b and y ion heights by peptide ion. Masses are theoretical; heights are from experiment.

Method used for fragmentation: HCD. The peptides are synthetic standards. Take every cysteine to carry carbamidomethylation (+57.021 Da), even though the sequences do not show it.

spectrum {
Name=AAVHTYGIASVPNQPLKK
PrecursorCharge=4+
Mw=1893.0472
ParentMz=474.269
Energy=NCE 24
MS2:
412.753 (100) = y7²⁺
541.322 (66) = y10²⁺
700.341 (54) = b7
824.499 (45) = y7
505.803 (27) = y9²⁺
813.425 (22) = b8
584.665 (14) = y16³⁺
462.287 (14) = y8²⁺
485.345 (9) = y4
608.344 (9) = y17³⁺
626.375 (8) = y12²⁺
143.081 (7) = b2
147.113 (4) = y1
643.320 (4) = b6
551.642 (4) = y15³⁺
407.216 (4) = b8²⁺
480.257 (3) = b5
758.430 (3) = y14²⁺
442.735 (3) = b9²⁺
727.446 (3) = y6
884.462 (3) = b9
350.674 (3) = b7²⁺
597.864 (3) = y11²⁺
361.217 (2) = y10³⁺
971.495 (2) = b10
613.403 (2) = y5
486.251 (2) = b10²⁺
275.208 (1) = y2
379.209 (1) = b4
398.912 (1) = y11³⁺
242.150 (1) = b3
308.527 (1) = y8³⁺
1010.599 (1) = y9
707.906 (1) = y13²⁺
243.176 (1) = y4²⁺
322.164 (1) = b6²⁺
923.567 (1) = y8
417.919 (1) = y12³⁺
275.504 (1) = y7³⁺
826.960 (1) = y15²⁺
}

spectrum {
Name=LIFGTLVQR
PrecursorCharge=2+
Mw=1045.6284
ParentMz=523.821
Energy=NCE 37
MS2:
820.468 (100) = y7
673.399 (36) = y6
227.175 (16) = b2
402.246 (10) = y3
175.119 (10) = y1
616.378 (9) = y5
515.330 (8) = y4
303.178 (4) = y2
933.552 (4) = y8
258.169 (1) = y4²⁺
532.313 (1) = b5
431.265 (1) = b4
}

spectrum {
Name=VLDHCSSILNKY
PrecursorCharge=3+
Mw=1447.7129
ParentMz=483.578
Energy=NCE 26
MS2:
675.330 (100) = y11²⁺
618.788 (87) = y10²⁺
537.303 (78) = y4
799.340 (53) = b7
424.219 (37) = y3
310.176 (22) = y2
650.387 (22) = y5
561.274 (17) = y9²⁺
213.160 (14) = b2
912.424 (14) = b8
269.155 (12) = y4²⁺
737.419 (10) = y6
182.081 (9) = y1
984.482 (9) = y8
400.174 (8) = b7²⁺
712.308 (8) = b6
325.697 (7) = y5²⁺
824.451 (6) = y7
625.276 (4) = b5
465.246 (3) = b4
356.658 (2) = b6²⁺
313.142 (2) = b5²⁺
1025.508 (2) = b9
456.716 (1) = b8²⁺
}

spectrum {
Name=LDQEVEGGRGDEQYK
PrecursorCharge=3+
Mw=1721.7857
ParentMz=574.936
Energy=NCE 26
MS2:
805.358 (100) = y14²⁺
747.845 (90) = y13²⁺
683.815 (59) = y12²⁺
619.294 (50) = y11²⁺
739.326 (40) = y6
569.760 (37) = y10²⁺
229.118 (24) = b2
505.239 (21) = y9²⁺
357.177 (8) = b3
486.219 (5) = b4
567.277 (5) = y4
310.176 (3) = y2
147.113 (2) = y1
788.847 (2) = b14²⁺
585.288 (2) = b5
476.728 (2) = y8²⁺
1009.470 (2) = y9
438.235 (1) = y3
1138.512 (1) = y10
714.330 (1) = b6
1237.581 (1) = y11
1366.623 (1) = y12
707.316 (1) = b13²⁺
}

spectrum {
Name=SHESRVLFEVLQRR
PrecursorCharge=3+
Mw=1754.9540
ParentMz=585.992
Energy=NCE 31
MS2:
175.119 (100) = y1
336.219 (96) = y5²⁺
225.098 (60) = b2
791.428 (50) = b13²⁺
701.917 (31) = y11²⁺
1085.537 (28) = b9
543.272 (26) = b9²⁺
592.807 (20) = b10²⁺
405.217 (19) = b7²⁺
766.439 (19) = y12²⁺
354.141 (13) = b3
478.751 (9) = b8²⁺
348.675 (9) = b6²⁺
286.685 (9) = y4²⁺
459.279 (8) = y3
}

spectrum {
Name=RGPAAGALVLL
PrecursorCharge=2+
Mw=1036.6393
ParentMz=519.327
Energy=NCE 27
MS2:
793.468 (100) = b9
694.399 (50) = b8
245.186 (37) = y2
397.238 (34) = b9²⁺
347.703 (26) = b8²⁺
581.315 (14) = b7
906.552 (13) = b10
132.102 (5) = y1
453.780 (5) = b10²⁺
291.161 (4) = b7²⁺
344.254 (2) = y3
453.257 (1) = b5
382.220 (1) = b4
457.338 (1) = y4
824.524 (1) = y9
255.643 (1) = b6²⁺
}

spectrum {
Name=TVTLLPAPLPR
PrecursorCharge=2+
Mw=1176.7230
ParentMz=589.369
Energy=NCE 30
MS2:
650.398 (100) = y6
415.255 (14) = b4
201.123 (12) = b2
302.171 (12) = b3
763.482 (11) = y7
977.614 (9) = y9
528.339 (6) = b5
325.703 (5) = y6²⁺
876.567 (4) = y8
482.309 (3) = y4
382.245 (3) = y7²⁺
272.172 (2) = y2
553.346 (2) = y5
175.119 (1) = y1
}

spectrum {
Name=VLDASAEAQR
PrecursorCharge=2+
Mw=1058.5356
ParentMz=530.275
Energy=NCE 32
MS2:
847.390 (100) = y8
661.326 (31) = y6
732.363 (28) = y7
213.160 (19) = b2
328.187 (15) = b3
574.294 (14) = y5
960.474 (11) = y9
503.257 (9) = y4
374.215 (7) = y3
175.119 (4) = y1
303.178 (2) = y2
399.224 (1) = b4
331.167 (1) = y6²⁺
480.741 (1) = y9²⁺
}

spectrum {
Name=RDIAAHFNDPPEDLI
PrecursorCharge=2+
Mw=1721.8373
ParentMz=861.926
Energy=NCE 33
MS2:
1040.491 (100) = b9
683.361 (60) = y6
520.749 (32) = b9²⁺
739.837 (25) = b13²⁺
664.353 (21) = b6
527.294 (14) = b5
569.275 (14) = b10²⁺
925.464 (11) = b8
811.421 (9) = b7
586.308 (7) = y5
796.379 (7) = b14²⁺
463.236 (7) = b8²⁺
272.135 (6) = b2
456.257 (6) = b4
385.219 (5) = b3
}